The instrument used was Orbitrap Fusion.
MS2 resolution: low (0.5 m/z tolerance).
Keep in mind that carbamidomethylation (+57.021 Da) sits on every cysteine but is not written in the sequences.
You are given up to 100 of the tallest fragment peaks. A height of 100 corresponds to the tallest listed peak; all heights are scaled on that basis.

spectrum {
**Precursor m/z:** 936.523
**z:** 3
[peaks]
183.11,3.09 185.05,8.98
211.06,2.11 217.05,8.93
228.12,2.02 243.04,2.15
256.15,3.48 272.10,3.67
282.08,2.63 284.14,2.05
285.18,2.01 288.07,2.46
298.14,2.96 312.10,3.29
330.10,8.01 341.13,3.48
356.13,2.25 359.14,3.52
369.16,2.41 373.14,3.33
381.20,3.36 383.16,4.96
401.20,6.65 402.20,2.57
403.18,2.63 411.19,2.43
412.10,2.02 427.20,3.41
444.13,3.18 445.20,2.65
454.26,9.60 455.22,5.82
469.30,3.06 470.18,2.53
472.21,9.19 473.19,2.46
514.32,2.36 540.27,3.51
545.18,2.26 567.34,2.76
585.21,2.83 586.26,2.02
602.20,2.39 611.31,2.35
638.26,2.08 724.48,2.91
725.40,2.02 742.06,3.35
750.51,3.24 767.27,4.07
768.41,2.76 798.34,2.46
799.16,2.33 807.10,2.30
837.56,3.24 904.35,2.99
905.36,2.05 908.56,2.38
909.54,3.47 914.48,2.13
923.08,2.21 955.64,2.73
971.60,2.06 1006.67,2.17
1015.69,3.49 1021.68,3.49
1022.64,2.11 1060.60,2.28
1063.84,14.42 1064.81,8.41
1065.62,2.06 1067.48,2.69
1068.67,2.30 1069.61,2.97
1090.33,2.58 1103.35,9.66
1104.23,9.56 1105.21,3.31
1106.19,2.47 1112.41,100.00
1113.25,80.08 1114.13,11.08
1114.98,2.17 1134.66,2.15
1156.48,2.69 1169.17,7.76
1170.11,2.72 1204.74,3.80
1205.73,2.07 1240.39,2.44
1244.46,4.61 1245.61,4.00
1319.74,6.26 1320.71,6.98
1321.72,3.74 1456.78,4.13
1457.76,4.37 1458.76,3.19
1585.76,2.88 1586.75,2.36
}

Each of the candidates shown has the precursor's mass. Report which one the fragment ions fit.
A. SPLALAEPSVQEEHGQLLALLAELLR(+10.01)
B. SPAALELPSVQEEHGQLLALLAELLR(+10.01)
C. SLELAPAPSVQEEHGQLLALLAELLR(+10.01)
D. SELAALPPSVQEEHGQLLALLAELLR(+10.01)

Choice D (SELAALPPSVQEEHGQLLALLAELLR(+10.01)). The counts of b and y ions that match are 17 for A, 17 for B, 18 for C and 22 for D.

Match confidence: very strong, 99%
Fragment assignments:
185.05 → y1
217.05 → b2
298.14 → y2
312.10 → b3-H2O
330.10 → b3
383.16 → b4-H2O
401.20 → b4
402.20 → b4 M+1
411.19 → y3
454.26 → b5-H2O
472.21 → b5
473.19 → b5 M+1
540.27 → y4
585.21 → b6
611.31 → y5
724.48 → y6
908.56 → y8
971.60 → y17^2
1021.68 → y9
1022.64 → y9 M+1
1063.84 → y19^2
1103.35 → y20-H2O^2
1112.41 → y20^2
1319.74 → y12
1456.78 → y13
1457.76 → y13 M+1